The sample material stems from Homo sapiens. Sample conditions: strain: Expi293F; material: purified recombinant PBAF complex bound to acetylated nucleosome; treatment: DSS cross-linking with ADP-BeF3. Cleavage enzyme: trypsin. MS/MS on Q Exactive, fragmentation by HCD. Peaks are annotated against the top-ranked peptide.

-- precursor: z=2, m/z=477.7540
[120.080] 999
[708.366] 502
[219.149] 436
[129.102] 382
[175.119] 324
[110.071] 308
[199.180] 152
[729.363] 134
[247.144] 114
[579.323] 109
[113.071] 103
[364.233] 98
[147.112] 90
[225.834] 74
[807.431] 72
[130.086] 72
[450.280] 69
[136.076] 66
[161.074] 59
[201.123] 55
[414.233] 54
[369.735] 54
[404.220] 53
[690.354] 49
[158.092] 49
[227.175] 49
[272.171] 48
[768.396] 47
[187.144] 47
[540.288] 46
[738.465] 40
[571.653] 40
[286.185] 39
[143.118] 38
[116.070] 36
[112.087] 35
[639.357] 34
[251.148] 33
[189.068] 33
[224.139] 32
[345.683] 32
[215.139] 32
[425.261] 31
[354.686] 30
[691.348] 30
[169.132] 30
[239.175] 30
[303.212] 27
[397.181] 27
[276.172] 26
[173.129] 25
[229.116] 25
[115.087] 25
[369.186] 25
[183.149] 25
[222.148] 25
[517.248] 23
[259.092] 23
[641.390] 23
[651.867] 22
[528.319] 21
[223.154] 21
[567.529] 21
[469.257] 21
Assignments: y1 = 175.12, y2 = 303.21, y3 = 450.28, y4 = 579.32, y5 = 708.37, y5²⁺ = 354.69, y6 = 807.43, y6²⁺ = 404.22, b2 = 247.14, y1-NH3 = 158.09, y2-NH3 = 286.19, y5-H2O = 690.35, y5-H2O²⁺ = 345.68, a2 = 219.15, internal VE-CO = 201.12, internal VE = 229.12, internal EE = 259.09, internal FK = 276.17, imm. R-NH3 = 112.09, imm. F = 120.08
Sequence: FVEEFKR
Confidence: 0.99
Elemental formula: C45H67N11O12
Calculated monoisotopic mass: 953.4971 Da
Error: -3.8 ppm
Neutral mass: 953.493 Da
Peptide ends: one end was not made by the enzyme
Order not shown by the fragments: none